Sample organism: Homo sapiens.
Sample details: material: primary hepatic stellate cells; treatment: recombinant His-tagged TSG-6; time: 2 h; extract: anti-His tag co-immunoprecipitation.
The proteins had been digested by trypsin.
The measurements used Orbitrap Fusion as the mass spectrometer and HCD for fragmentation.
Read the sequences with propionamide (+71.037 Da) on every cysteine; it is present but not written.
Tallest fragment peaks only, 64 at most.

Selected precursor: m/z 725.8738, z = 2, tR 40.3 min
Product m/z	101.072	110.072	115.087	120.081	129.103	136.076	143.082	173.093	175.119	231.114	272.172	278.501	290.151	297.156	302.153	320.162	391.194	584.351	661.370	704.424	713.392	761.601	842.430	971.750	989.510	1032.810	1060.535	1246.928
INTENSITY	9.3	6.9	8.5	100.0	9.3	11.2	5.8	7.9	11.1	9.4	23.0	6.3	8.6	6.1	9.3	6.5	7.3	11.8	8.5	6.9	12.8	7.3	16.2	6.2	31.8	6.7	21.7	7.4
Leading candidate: AAFTAFEEAQLPR
Match probability: 0.99
Modified residues: none | Formula: C66H99N17O20 | Calculated mass: 1449.7252 Da | Error: +5.4 ppm | Bond coverage: 9 of 12 | Protein match: Coiled-coil domain-containing protein 124 (CCDC124, Q96CT7) | Protein positions: 171-183 | Protein's organism: Homo sapiens | Neutral mass: 1449.733 Da
Annotated peaks:
101.072: imm. Q
115.087: a2
120.081: imm. F
143.082: b2
173.093: internal TA
175.119: y1
272.172: y2
290.151: b3
302.153: internal AFT-H2O
320.162: internal AFT
391.194: b4
584.351: y5
713.392: y6
842.430: y7
989.510: y8
1060.535: y9